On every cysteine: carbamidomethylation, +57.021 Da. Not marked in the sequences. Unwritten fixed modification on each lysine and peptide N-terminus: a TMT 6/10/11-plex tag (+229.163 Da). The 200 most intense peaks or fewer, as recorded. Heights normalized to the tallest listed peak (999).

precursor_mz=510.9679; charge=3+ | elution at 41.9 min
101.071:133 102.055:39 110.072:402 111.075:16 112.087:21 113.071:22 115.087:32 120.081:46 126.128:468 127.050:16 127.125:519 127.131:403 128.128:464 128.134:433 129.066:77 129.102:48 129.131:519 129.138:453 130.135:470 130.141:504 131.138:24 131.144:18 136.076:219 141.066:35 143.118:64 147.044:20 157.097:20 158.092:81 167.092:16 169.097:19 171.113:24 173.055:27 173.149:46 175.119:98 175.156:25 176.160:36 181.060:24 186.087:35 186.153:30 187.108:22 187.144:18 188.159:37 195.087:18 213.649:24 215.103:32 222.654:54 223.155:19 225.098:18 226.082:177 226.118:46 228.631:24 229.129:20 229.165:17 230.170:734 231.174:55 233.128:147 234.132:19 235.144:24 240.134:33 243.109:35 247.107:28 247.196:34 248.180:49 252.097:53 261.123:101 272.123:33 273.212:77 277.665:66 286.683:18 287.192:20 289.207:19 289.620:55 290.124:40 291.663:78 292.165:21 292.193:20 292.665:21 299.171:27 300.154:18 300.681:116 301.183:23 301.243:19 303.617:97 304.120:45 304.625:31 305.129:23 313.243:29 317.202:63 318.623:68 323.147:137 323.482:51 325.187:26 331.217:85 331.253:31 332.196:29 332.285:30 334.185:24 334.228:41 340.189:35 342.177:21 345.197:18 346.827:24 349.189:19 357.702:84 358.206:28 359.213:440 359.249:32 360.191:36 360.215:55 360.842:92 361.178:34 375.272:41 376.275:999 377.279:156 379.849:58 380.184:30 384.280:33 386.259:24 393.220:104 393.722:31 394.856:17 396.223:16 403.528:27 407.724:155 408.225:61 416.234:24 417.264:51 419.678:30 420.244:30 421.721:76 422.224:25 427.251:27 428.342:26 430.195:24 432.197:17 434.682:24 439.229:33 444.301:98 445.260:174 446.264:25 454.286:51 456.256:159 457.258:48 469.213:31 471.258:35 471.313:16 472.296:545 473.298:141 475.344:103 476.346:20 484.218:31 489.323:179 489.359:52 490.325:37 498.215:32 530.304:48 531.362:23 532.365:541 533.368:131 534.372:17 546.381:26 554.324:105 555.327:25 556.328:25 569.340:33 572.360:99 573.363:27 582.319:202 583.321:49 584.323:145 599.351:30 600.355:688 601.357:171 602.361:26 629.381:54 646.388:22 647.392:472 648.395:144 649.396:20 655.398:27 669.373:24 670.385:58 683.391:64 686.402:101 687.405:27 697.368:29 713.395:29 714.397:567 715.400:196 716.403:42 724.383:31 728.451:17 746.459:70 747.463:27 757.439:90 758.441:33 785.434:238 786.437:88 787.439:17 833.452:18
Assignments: 376.275 = y1; 475.344 = y2; 532.365 = y3; 647.392 = y4; 746.459 = y5; 530.304 = y8^2+; 359.213 = b1; 472.296 = b2; 600.355 = b3; 714.397 = b4; 785.434 = b5; 359.249 = y1-NH3; 629.381 = y4-H2O; 454.286 = b2-H2O; 697.368 = b4-NH3; 331.217 = a1; 444.301 = a2; 572.360 = a3; 686.402 = a4; 757.439 = a5; 129.102 = internal GV-CO; 143.118 = internal AV-CO; 157.097 = internal GV; 158.092 = internal NA-CO; 171.113 = internal AV; 173.055 = internal N[+0.9840]G; 186.087 = internal NA; 187.108 = internal VN[+0.9840]-CO; 215.103 = internal VN[+0.9840]; 243.109 = internal QN; 272.123 = internal VN[+0.9840]G; 101.071 = Imm-Q; 102.055 = Imm-E; 230.170 = whole tag; 126.128 = reporter ion; 127.125 = reporter ion; 127.131 = reporter ion; 128.128 = reporter ion; 128.134 = reporter ion; 129.131 = reporter ion; 129.138 = reporter ion; 130.135 = reporter ion; 130.141 = reporter ion; 131.138 = reporter ion; 131.144 = reporter ion; 231.174 = whole tag iso1; 360.215 = b1 iso1; 377.279 = y1 iso1; 473.298 = b2 iso1; 476.346 = y2 iso1; 533.368 = y3 iso1; 534.372 = y3 iso2; 573.363 = a3 iso1; 601.357 = b3 iso1; 602.361 = b3 iso2; 648.395 = y4 iso1; 649.396 = y4 iso2; 687.405 = a4 iso1; 715.400 = b4 iso1; 716.403 = b4 iso2; 747.463 = y5 iso1; 758.441 = a5 iso1; 786.437 = b5 iso1; 787.439 = b5 iso2
Call: EIQNAVN[+0.9840]GVK (confidence 0.99)
PTMs: deamidation on N7; Theoretical neutral mass: 1529.8819 Da; Error: -0.0 ppm; Bond coverage: 9 of 9; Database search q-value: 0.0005; Protein match: Clusterin (CLU, P10909); Taxon: Homo sapiens; Neutral mass: 1529.882 Da; Stretches of unproven order: none

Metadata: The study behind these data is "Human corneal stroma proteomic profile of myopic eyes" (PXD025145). The sample under study is from Homo sapiens. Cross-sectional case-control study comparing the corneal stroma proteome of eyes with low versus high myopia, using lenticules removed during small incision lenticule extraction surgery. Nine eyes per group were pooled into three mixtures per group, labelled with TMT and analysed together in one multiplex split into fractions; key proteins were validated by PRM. The sample: run type: fraction series; material: corneal stroma tissue (surgical lenticule); clinical group: myopia; tmt channels: low myopia (3 pools) and high myopia (3 pools); fraction: fraction 5. Proteins were subjected to digestion with trypsin. Instrument: Q Exactive; fragmentation: HCD.